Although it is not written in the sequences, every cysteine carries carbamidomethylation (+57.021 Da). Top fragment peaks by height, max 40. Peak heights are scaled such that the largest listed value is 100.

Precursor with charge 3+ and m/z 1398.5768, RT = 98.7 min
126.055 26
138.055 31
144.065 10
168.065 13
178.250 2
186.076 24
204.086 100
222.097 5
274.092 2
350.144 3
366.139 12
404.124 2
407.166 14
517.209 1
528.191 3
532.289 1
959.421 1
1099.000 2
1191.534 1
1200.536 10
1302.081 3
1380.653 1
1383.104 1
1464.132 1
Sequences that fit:
1. DQCIVDDITYNVNDTFHK, glycosylated (about 1997 Da of glycan, composition uncertain) (prob. 0.90)
Neutral mass: 4192.709 Da
Peak identities:
m/z 138.055: HexNAc fragment
m/z 144.065: HexNAc fragment
m/z 168.065: HexNAc-2H2O
m/z 186.076: HexNAc-H2O
m/z 204.086: HexNAc
m/z 366.139: HexHexNAc
m/z 404.124: b3
m/z 517.209: b4
m/z 528.191: Hex2HexNAc
m/z 532.289: y4
m/z 959.421: b8
m/z 1099.000: Y0²⁺
m/z 1200.536: Y1²⁺
m/z 1302.081: Y2²⁺
m/z 1383.104: Y3²⁺
m/z 1464.132: Y4²⁺

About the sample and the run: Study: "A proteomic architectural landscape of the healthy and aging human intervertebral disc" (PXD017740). Source species: Homo sapiens. Sample details: material: intervertebral disc; extract: 4M guanidine hydrochloride extract, tryptic peptides; fraction: high pH reversed-phase fraction 2. Proteolysis: trypsin. The measurements used Orbitrap Fusion Lumos as the mass spectrometer and HCD for fragmentation.